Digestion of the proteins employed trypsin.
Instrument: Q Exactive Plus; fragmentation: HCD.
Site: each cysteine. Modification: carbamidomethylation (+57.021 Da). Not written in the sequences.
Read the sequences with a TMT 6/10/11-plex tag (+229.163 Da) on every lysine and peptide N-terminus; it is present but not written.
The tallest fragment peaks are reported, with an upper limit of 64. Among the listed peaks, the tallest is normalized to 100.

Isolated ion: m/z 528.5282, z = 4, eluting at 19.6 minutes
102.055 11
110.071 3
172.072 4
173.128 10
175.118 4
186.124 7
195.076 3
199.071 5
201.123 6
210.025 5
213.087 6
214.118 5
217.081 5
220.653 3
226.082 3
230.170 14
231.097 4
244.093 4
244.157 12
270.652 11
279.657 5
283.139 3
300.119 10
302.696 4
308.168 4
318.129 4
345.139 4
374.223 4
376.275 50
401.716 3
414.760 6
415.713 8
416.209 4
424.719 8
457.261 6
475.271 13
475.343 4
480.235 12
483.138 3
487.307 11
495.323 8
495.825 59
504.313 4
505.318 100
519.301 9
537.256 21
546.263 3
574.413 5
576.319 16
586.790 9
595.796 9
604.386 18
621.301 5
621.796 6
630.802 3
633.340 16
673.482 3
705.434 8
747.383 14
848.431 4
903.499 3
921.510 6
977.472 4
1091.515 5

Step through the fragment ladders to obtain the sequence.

The neutral mass of the precursor (m/z 528.5282, 4+) is 2110.084 Da.

In the y series, reading runs from the C-terminus and begins at water plus a proton (19.018):
y1 376.275: +357.257 = K(+229.16)
y2 505.318: +129.043 = E
y3 604.386: +99.068 = V
y4 705.434: +101.048 = T
y6 921.510: +216.076 = a gap, perhaps D + T, or E + S
Last y -> MH+ (whole peptide): 1189.58 = an open gap

Beginning at a proton (1.007), read the b ions from the N-terminus:
b2 374.223: +373.216 = a gap, perhaps G + S, after taking off the terminal +229.16
b3 475.271: +101.048 = T
b4 576.319: +101.048 = T
b5 633.340: +57.021 = G
b6 747.383: +114.043 = N
b7 848.431: +101.048 = T
b8 977.472: +129.041 = E
b9 1091.515: +114.043 = N

Joining the ladders at b 1091.515 and y 921.510: 99.07 = V

What the steps support is <373.216>TTGNTENV<216.076>TVEK; they leave the rest open.

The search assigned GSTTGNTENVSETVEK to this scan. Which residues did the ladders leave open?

373.216 Da is (+229.16)-GS, whose residues add up to 373.216.
216.076 Da is SE, whose residues add up to 216.075.
Total: 2110.080 Da calculated, 2110.084 Da from the precursor.

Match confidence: almost certain
Fragment annotation: 102.055 (imm. E), 172.072 (internal GN), 173.128 (internal TV-CO), 186.124 (internal NV-CO), 199.071 (internal SE-H2O), 201.123 (internal TV), 213.087 (internal TE-H2O), 214.118 (internal NV), 217.081 (internal SE), 226.082 (internal EN-H2O), 230.170 (tag ion), 231.097 (internal TE), 244.093 (internal EN), 244.157 (y2-H2O 2+), 300.119 (internal SET-H2O), 302.696 (y3 2+), 318.129 (internal SET), 345.139 (internal NTE), 374.223 (b2), 376.275 (y1), 457.261 (b3-H2O), 475.271 (b3), 487.307 (y2-H2O), 505.318 (y2), 576.319 (b4), 604.386 (y3), 633.340 (b5), 705.434 (y4), 747.383 (b6), 848.431 (b7), 903.499 (y6-H2O), 921.510 (y6), 977.472 (b8), 1091.515 (b9)